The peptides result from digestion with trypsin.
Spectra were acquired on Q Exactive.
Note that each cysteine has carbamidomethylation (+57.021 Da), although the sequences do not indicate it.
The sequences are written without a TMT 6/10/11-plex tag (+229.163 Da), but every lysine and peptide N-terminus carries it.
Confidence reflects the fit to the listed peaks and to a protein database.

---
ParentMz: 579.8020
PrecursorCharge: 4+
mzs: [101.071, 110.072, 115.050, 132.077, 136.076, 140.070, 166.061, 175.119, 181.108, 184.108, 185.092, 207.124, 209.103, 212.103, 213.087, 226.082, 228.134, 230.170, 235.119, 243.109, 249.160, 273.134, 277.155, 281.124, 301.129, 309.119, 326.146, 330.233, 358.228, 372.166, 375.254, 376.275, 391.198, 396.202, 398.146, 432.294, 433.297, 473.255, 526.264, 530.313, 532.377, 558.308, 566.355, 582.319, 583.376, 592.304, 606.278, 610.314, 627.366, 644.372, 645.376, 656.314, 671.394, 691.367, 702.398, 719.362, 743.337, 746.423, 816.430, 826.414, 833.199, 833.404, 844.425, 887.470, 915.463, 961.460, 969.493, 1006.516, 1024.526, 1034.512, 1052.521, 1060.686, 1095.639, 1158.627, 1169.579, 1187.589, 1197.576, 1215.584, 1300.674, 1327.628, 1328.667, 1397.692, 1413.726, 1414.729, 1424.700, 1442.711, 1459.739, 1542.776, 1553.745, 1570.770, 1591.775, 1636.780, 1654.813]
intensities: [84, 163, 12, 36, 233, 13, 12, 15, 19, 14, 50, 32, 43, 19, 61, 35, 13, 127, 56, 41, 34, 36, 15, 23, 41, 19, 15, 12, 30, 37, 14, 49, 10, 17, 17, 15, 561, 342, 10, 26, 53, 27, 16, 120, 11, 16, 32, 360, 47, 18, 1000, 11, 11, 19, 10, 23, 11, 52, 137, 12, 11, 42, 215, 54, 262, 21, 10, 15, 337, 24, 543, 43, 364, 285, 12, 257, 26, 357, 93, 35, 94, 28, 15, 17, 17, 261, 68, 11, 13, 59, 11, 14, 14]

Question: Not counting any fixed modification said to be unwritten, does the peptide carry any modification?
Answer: No.

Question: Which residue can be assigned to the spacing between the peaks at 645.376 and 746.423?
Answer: The spacing of 101.047 matches threonine (T), whose residue mass is 101.048.

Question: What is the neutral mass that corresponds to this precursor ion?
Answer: Multiplying (m/z − 1.00728) by 4 gives a neutral mass of 2315.179 Da.

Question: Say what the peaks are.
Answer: 376.275 y1 +K; 433.297 y2 +G; 645.376 y4 +PD; 746.423 y5 +T; 358.228 b1 +Q; 473.255 b2 +D; 610.314 b3 +H; 844.425 b5 +PH; 915.463 b6 +A; 1052.521 b7 +H; 1215.584 b8 +Y; 1328.667 b9 +I; 1442.711 b10 +N; 1570.770 b11 +Q; 530.313 y3-H2O; 627.366 y4-H2O; 592.304 b3-H2O; 826.414 b5-H2O; 1034.512 b7-H2O; 1197.576 b8-H2O; 1424.700 b10-H2O; 1553.745 b11-NH3; 330.233 a1; 582.319 a3; 816.430 a5; 887.470 a6; 1024.526 a7; 1187.589 a8; 1300.674 a9; 1542.776 a11; 181.108 HA-CO internal; 185.092 PD-CO internal; 207.124 HP-CO internal; 209.103 HA internal; 213.087 PD internal; 228.134 IN internal; 235.119 HP internal; 243.109 NQ internal; 249.160 YI-CO internal; 273.134 HY-CO internal; 277.155 YI internal; 301.129 HY internal; 372.166 AHY internal; 391.198 YIN internal; 606.278 PHAHY internal; 719.362 PHAHYI internal; 101.071 imm Q; 110.072 imm H; 136.076 imm Y; 230.170 cleaved tag

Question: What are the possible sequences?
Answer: QDHPHAHYINQTPDGK 0.99

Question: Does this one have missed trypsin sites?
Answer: None.

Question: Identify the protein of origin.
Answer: Uncharacterized protein SAV1921 (SAV1921, Q99SW6), residues 141 to 156.

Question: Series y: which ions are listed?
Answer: y1, y2, y4 and y5.